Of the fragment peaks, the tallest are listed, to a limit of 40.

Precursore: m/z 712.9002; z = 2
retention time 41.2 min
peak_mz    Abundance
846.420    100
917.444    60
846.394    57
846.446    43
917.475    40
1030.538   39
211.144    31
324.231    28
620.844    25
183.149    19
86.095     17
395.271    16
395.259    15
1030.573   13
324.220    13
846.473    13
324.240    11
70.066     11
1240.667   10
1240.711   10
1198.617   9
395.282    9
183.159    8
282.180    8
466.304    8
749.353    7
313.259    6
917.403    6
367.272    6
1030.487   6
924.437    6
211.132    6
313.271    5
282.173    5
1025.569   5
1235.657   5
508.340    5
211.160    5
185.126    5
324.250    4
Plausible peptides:
#1 ALPLLAPMSEVAGR (90%)
PTMs: none; Molecular formula: C63H109N17O18S; Bond coverage: 6 of 13; Measured neutral mass: 1423.786 Da; Order not shown by the fragments: A1-L2, M8-R14
Peak identities:
749.353 → y7
846.420 → y8
917.444 → y9
1030.538 → y10
1240.667 → y12
620.844 → y12^2
185.126 → b2
282.180 → b3
395.271 → b4
508.340 → b5
367.272 → a4
183.149 → internal-LP-28
211.144 → internal-LP
70.066 → Imm-P
86.095 → Imm-L/I

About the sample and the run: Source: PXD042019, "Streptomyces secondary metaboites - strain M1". The specimen is from Streptomyces globisporus. The sample: strain: M1 (rhizosphere isolate); material: mycelium (intracellular proteins); time: 3 days; extract: tryptic/Lys-C peptides of TCA-precipitated protein. Digest: trypsin. Run on TripleTOF 5600.